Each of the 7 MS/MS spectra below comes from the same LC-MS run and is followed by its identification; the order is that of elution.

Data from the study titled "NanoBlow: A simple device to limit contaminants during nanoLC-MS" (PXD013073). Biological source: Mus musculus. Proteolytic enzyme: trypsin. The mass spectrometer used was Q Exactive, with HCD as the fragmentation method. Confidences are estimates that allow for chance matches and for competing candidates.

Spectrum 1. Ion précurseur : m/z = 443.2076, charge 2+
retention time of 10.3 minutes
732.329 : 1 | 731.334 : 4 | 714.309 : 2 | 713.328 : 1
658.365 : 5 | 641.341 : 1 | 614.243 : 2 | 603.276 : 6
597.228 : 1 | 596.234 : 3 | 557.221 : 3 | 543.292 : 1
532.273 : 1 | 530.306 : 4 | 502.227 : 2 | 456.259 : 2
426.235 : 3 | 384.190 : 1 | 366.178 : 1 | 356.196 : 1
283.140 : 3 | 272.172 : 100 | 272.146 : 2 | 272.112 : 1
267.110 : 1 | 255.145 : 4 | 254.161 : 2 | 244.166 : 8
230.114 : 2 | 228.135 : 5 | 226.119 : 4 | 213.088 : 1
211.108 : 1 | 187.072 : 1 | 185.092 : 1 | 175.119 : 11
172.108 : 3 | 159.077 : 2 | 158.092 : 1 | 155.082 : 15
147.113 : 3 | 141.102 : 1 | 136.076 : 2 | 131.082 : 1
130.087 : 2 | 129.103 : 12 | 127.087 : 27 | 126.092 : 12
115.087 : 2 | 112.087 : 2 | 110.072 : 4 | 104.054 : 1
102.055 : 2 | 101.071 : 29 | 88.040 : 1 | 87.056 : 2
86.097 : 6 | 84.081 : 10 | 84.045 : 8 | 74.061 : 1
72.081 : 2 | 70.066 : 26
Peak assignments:
y1 +R: 175.119
y2 +P: 272.172
y4 +DD: 502.227
y5 +T: 603.276
y6 +Q: 731.334
b2 +GP: 155.082
b3 +Q: 283.140
b4 +T: 384.190
b6 +DD: 614.243
y1-NH3: 158.092
y2-H2O: 254.161
y6-H2O: 713.328
y6-NH3: 714.309
b4-H2O: 366.178
b6-H2O: 596.234
a2: 127.087
a3: 255.145
a4: 356.196
DP-CO internal: 185.092
DP internal: 213.088
PQ internal: 226.119
QT internal: 230.114
PQTDD internal: 557.221
imm P: 70.066
imm T: 74.061
imm Q-NH3: 84.045
imm D: 88.040
imm Q: 101.071
imm R-NH3: 112.087
Plausible peptides:
* GPQTDDPR: confident

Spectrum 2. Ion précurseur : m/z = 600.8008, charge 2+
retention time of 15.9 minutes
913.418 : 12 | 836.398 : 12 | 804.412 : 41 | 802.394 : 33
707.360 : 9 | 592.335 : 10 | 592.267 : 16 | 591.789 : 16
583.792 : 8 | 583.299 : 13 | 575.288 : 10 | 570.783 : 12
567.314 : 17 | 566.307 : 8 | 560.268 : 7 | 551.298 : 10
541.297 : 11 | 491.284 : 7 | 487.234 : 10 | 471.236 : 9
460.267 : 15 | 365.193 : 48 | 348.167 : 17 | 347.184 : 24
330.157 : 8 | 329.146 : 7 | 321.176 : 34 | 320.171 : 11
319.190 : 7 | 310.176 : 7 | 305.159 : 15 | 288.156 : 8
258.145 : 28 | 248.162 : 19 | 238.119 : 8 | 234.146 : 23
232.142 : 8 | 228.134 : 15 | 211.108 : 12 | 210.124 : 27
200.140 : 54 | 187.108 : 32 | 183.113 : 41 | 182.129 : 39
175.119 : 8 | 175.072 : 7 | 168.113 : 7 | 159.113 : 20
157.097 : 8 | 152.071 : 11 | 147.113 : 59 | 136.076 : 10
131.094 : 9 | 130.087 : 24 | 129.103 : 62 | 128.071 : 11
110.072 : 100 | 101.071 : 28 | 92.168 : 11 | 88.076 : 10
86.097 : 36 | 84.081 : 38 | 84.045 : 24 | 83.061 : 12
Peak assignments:
y1 +K: 147.113
y2 +S: 234.146
y3 +S: 321.176
y5 +GI: 491.284
y6 +T: 592.335
y7 +D: 707.360
y8 +P: 804.412
y9++ +H: 471.236
y1-H2O: 129.103
y1-NH3: 130.087
y6-NH3++: 288.156
a1: 101.071
prec-H2O++: 591.789
GIS internal: 258.145
imm Q-NH3: 84.045
imm K-NH3: 84.081
imm L/I: 86.097
imm H: 110.072
Plausible peptides:
* QMHPDTGISSK: probable

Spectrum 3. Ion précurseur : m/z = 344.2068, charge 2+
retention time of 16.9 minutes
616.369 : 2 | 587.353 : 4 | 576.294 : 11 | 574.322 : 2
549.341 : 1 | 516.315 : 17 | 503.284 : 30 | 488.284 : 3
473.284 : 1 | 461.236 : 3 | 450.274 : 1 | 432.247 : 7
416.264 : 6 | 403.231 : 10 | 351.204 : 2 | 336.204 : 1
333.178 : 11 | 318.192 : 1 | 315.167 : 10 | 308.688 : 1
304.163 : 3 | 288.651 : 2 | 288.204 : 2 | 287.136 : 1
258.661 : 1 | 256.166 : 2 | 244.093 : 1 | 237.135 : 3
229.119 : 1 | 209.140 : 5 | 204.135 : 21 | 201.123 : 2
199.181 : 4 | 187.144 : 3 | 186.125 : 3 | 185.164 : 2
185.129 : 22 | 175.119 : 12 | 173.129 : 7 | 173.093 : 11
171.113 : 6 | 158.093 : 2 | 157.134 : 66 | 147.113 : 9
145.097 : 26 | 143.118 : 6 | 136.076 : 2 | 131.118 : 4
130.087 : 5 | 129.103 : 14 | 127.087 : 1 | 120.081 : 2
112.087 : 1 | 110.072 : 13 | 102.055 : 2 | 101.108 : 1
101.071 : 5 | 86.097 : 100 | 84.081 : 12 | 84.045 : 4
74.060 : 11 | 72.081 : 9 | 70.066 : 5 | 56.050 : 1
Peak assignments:
y1 +K: 147.113
y2 +G: 204.135
y3 +E: 333.178
y4 +V: 432.247
y5 +A: 503.284
y6 +L: 616.369
y6++: 308.688
b2 +AL: 185.129
b3 +A: 256.166
y1-H2O: 129.103
y1-NH3: 130.087
y2-H2O: 186.125
y3-H2O: 315.167
a2: 157.134
AV-CO internal: 143.118
AV internal: 171.113
VE-CO internal: 201.123
VE internal: 229.119
imm V: 72.081
imm E-H2O: 84.045
imm K-NH3: 84.081
imm L/I: 86.097
imm K: 101.108
imm E: 102.055
Plausible peptides:
* ALAVEGK: confident

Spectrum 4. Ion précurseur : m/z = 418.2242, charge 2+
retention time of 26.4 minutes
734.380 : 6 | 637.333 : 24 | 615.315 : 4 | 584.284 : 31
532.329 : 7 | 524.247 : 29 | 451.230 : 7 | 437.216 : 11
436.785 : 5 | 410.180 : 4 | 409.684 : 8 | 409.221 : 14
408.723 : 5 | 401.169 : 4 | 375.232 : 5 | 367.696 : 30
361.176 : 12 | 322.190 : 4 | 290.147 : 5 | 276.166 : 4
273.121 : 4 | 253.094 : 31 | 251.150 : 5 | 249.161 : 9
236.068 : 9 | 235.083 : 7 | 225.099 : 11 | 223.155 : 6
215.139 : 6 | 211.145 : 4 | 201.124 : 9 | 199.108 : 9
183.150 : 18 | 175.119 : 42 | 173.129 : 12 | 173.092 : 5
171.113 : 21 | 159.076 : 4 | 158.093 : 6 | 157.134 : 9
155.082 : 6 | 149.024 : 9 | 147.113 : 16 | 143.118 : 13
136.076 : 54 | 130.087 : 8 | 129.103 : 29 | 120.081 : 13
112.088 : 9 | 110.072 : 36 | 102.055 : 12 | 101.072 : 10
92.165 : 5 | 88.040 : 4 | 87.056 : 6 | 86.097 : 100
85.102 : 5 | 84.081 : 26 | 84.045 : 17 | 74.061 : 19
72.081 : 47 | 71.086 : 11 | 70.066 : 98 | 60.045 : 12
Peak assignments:
y1 +R: 175.119
y3 +YA: 409.221
y4 +D: 524.247
y5 +I: 637.333
y6 +P: 734.380
y6++: 367.696
b2 +TP: 199.108
y1-NH3: 158.093
a1: 74.061
a2: 171.113
PI-CO internal: 183.150
PI internal: 211.145
imm P: 70.066
imm L/I: 86.097
imm D: 88.040
imm R-NH3: 112.088
imm Y: 136.076
Plausible peptides:
* TPIDYAR: confident

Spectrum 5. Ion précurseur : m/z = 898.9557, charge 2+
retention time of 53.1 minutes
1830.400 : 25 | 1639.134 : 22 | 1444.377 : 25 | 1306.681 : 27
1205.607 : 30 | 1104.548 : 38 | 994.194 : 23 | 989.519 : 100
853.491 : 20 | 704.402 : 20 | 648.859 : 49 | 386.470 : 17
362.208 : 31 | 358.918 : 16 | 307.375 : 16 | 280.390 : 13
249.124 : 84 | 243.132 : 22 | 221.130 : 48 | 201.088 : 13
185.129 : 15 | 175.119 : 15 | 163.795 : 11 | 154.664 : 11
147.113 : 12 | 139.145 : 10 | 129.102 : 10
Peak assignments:
y1 +K: 147.113
y7: 704.402
y10 +PST: 989.519
y11 +D: 1104.548
y12 +T: 1205.607
b2 +TF: 249.124
b3 +I: 362.208
y1-H2O: 129.102
a2: 221.130
IE internal: 243.132
Plausible peptides:
* TFIETTDPSTASSLQAK: probable

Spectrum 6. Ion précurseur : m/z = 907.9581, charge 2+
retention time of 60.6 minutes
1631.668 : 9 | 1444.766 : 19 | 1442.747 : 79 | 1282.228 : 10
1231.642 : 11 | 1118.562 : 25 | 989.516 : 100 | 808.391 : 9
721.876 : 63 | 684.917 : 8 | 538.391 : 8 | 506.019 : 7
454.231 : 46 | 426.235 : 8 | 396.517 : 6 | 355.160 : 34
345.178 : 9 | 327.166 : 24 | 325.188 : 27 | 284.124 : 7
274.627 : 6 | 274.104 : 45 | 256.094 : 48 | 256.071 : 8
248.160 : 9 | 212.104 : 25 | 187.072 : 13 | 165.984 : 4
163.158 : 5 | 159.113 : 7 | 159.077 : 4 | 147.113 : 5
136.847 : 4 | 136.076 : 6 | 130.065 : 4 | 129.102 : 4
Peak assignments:
y1 +K: 147.113
y2 +T: 248.160
y9: 989.516
y10 +E: 1118.562
y11 +L: 1231.642
y13 +PN: 1442.747
y13++: 721.876
b2 +AD: 187.072
b3 +S: 274.104
y1-H2O: 129.102
b3-H2O: 256.094
b4-H2O: 355.160
b8-H2O: 808.391
a2: 159.077
PN internal: 212.104
PNL internal: 325.188
PNLE internal: 454.231
Plausible peptides:
* ADSVPNLEPSEESLVTK: confident

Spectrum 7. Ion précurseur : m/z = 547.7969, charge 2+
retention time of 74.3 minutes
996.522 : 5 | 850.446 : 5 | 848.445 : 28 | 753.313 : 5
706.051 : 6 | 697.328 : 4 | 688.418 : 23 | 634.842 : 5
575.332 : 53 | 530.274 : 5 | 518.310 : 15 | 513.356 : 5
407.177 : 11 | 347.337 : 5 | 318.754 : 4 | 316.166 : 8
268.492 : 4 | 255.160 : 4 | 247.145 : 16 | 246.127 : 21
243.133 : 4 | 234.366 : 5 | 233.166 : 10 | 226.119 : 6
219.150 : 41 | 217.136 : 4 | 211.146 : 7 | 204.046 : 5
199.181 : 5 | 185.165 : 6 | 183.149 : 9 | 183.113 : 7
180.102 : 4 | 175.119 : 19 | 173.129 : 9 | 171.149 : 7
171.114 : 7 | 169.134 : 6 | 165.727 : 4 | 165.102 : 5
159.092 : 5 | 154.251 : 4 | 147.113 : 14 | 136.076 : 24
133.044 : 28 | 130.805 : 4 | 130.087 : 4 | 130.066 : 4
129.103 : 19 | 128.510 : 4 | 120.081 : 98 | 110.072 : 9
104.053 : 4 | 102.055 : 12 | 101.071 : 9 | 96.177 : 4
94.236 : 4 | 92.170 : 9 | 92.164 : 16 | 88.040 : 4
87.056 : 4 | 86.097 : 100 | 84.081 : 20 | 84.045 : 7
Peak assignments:
y1 +R: 175.119
y4 +PVF: 518.310
y5 +G: 575.332
y6 +I: 688.418
y7 +C(cam): 848.445
b2 +VF: 247.145
b3 +C(cam): 407.177
a2: 219.150
IG internal: 171.114
imm L/I: 86.097
imm F: 120.081
imm C(cam): 133.044
Plausible peptides:
* VFC(cam)IGPVFR: confident